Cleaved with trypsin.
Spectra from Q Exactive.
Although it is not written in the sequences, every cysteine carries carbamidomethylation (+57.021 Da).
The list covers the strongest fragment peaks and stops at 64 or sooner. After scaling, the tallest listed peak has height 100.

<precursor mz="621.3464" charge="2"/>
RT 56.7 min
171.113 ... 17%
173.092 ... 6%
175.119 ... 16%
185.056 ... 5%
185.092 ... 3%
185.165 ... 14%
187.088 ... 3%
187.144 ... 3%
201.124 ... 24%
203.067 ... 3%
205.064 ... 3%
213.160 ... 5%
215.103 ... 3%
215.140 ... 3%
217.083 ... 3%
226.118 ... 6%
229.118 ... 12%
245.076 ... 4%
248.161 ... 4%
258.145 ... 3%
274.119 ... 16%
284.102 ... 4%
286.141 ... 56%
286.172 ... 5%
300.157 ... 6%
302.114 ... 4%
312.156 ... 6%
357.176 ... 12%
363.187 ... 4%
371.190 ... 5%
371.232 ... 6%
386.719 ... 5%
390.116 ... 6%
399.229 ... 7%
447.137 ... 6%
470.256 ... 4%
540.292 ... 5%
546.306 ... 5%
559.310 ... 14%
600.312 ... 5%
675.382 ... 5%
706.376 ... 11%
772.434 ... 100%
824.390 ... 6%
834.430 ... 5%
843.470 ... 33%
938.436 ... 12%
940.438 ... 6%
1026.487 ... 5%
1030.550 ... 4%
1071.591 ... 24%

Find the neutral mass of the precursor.
With 1.00728 as the proton mass, (m/z − 1.00728) × 2 = 1240.678 Da.

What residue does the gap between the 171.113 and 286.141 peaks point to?
Between the peaks lies a gap of 115.028, matching aspartate (D), for which the residue mass is 115.027.

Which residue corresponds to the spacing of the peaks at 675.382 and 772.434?
Peak-to-peak difference 97.052; matches proline (P), residue mass 97.053.

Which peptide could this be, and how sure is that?
AVDIAPQSAITR, firm, 99%

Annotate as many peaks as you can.
171.113 is b2 | 175.119 is y1 | 187.144 is internal IT-CO | 201.124 is internal DI-CO | 215.103 is internal VD | 215.140 is internal IT | 226.118 is internal PQ | 229.118 is internal DI | 258.145 is a3 | 286.141 is b3 | 300.157 is internal DIA | 371.232 is a4 | 386.719 is y7(2+) | 399.229 is b4 | 470.256 is b5 | 675.382 is y6 | 772.434 is y7 | 843.470 is y8 | 1071.591 is y10

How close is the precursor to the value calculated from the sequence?
Referenced to the computed m/z of 621.3461, the error is +0.6 ppm.